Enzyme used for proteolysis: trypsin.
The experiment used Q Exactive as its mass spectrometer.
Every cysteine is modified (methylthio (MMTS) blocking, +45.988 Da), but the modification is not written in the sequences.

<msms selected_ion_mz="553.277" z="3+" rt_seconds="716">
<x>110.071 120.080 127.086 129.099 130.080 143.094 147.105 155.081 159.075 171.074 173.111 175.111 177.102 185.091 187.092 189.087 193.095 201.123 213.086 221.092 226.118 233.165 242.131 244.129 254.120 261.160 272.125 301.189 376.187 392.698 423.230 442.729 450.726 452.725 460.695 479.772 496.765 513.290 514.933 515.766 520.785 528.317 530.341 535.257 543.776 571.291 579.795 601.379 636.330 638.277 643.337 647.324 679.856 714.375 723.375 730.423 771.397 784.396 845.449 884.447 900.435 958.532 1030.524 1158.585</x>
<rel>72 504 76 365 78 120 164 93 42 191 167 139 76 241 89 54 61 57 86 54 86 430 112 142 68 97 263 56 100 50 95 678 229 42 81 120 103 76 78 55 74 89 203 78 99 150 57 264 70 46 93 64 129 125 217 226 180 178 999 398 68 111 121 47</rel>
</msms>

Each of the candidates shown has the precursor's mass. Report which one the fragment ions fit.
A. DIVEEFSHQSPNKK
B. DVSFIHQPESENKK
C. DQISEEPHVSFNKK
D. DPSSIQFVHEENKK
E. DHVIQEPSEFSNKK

D. Count of matched b and y ions: 0 for A, 0 for B, 0 for C, 11 for D and 0 for E.

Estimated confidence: 99%
Fragment ions: {"110.071": "imm(H)", "120.080": "imm(F)", "185.091": "a2", "213.086": "b2", "272.125": "a3", "392.698": "y6(2+)", "514.933": "y13(3+)", "515.766": "y8(2+)", "579.795": "y9(2+)", "636.330": "y10(2+)", "647.324": "y5", "679.856": "y11(2+)", "723.375": "y12(2+)", "784.396": "y6", "1030.524": "y8", "1158.585": "y9"}